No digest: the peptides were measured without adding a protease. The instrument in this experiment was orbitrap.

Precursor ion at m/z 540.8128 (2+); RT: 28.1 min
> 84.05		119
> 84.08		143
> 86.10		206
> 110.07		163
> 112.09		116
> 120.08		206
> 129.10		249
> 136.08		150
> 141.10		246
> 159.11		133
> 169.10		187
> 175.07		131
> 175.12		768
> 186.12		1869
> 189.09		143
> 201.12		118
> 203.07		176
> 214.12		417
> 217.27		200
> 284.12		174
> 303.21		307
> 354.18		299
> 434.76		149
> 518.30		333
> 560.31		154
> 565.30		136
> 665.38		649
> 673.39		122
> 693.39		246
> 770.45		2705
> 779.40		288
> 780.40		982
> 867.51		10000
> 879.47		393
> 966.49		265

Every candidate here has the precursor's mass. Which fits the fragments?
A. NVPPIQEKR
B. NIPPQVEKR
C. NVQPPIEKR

A, i.e. NVPPIQEKR. b and y ions matched: 7 for A, 2 for B and 4 for C.

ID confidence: high
Fragment assignments: 84.05 immonium E-H2O, 84.08 immonium K-NH3, 86.10 immonium L/I, 112.09 immonium R-NH3, 175.12 y(1), 186.12 a(2), 214.12 b(2), 303.21 y(2), 560.31 y(4), 673.39 y(5), 693.39 PPIQEK internal, 770.45 y(6), 867.51 y(7)